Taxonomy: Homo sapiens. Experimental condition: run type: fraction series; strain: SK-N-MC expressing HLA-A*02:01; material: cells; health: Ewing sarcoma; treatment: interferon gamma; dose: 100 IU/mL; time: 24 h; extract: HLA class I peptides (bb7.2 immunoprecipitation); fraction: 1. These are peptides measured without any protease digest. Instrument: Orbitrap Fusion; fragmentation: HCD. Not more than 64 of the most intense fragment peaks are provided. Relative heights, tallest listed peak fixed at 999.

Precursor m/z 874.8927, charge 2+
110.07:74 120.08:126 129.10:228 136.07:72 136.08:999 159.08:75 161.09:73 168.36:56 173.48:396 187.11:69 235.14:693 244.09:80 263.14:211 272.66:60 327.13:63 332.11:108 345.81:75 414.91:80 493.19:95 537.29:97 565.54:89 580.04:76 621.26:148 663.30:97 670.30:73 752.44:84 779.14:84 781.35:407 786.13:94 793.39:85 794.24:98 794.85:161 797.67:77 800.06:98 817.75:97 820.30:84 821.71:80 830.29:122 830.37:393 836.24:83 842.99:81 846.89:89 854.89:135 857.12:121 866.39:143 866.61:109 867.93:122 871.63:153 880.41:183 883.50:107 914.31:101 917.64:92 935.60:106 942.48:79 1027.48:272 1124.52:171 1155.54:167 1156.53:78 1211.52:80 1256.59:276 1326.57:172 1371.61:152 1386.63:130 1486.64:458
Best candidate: YVDDTQFVRFDSDAA (prob. 0.99)
Molecular formula: C77H109N19O28
Theoretical neutral mass: 1747.7689 Da
Neutral mass: 1747.771 Da
Ions assigned: 161.09 [y2]; 781.35 [y7]; 880.41 [y8]; 1027.48 [y9]; 1155.54 [y10]; 1256.59 [y11]; 1371.61 [y12]; 1486.64 [y13]; 263.14 [b2]; 493.19 [b4]; 1386.63 [b11]; 794.85 [b13++]; 830.37 [b14++]; 235.14 [a2]; 332.11 [internal-DDT]; 120.08 [immonium F]; 136.08 [immonium Y]